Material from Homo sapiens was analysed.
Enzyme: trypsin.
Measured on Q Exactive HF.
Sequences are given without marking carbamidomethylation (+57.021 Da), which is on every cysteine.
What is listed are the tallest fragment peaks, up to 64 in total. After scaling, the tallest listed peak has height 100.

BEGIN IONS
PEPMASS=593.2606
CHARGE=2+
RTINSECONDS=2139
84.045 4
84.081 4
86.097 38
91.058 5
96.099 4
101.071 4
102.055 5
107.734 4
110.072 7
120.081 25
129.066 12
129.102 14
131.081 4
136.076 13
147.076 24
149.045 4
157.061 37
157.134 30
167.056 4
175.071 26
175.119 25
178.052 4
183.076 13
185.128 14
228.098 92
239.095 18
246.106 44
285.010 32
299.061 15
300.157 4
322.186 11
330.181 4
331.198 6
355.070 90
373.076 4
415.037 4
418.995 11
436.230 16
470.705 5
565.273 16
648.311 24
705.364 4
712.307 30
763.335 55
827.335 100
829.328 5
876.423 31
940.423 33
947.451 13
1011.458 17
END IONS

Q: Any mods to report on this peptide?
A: Yes. To report: oxidation on M6.

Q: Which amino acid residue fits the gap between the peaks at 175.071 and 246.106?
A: A residue mass of 71.037, that of alanine (A), matches the observed gap of 71.035.

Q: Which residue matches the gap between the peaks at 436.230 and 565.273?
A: Observed 129.043, residue mass 129.043, matched to glutamate (E).

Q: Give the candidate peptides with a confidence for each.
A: SSALDM[Oxidation]ENFR
Estimated confidence: probable, 90%

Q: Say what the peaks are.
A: imm. E-H2O (84.045); imm. L/I (86.097); imm. E (102.055); imm. F (120.081); a2 (147.076); b2-H2O (157.061); int(AL-CO) (157.134); b2 (175.071); y1 (175.119); int(AL) (185.128); b3-H2O (228.098); b3 (246.106); int(ALD) (300.157); y2 (322.186); y3 (436.230); y4 (565.273); y5-CH4SO (648.311); y5 (712.307); y6-CH4SO (763.335); y6 (827.335); y7-CH4SO (876.423); y7 (940.423); y8 (1011.458)

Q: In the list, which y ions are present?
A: y1, y2, y3, y4, y5, y6, y7 and y8.

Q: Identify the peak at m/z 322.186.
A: m/z 322.186 corresponds to y2, i.e. the last 2 residues (FR), charge 1+.

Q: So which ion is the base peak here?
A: The peak at m/z 827.335 is the ion y6, which here means the last 6 residues (DMENFR), charge 1+.